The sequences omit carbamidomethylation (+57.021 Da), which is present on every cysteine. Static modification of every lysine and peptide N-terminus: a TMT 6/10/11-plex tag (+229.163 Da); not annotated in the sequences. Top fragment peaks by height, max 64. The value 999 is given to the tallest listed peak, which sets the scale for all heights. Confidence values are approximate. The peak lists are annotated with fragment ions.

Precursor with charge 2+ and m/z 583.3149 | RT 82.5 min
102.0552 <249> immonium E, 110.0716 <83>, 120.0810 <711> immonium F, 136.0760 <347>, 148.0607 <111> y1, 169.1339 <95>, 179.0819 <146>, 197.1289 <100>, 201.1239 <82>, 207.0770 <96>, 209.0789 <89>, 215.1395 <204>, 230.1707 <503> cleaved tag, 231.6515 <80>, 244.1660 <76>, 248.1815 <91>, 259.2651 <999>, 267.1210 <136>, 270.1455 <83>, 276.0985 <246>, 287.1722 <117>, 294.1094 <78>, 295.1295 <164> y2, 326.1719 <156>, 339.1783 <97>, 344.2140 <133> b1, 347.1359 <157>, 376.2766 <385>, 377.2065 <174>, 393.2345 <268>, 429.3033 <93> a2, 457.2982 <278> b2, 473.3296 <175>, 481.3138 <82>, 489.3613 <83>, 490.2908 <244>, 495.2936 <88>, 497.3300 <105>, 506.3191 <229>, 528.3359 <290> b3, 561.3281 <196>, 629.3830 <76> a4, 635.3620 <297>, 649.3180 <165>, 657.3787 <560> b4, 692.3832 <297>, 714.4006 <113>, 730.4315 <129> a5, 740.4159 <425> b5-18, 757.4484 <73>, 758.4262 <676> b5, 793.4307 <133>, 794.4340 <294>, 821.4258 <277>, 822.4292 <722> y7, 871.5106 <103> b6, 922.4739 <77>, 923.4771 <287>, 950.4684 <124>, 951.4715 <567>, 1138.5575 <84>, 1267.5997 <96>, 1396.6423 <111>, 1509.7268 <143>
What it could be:
  NIAETLFE: strong
PTMs: only the fixed ones
Precursor error: -6.6 ppm
Intensity explained: 37%
Source protein: Uncharacterized protein YojN (yojN, O31850)
Taxon: Bacillus subtilis
Neutral mass: 1164.615 Da

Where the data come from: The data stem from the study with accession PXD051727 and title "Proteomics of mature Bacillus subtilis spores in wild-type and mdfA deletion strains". The origin of the sample is Bacillus subtilis PY79. Spores lysed in 8 M urea, reduced with TCEP, alkylated with chloroacetamide, digested with LysC and trypsin, C18 desalted, TMT10plex labelled, high-pH reversed-phase fractionated into 8 fractions; nano-UPLC C18 with Orbitrap Fusion Lumos HCD data-dependent acquisition. Conditions of this sample: strain: PY79; material: mature spores; extract: high pH reversed-phase peptide fraction; fraction: 2. Enzyme used for proteolysis: trypsin.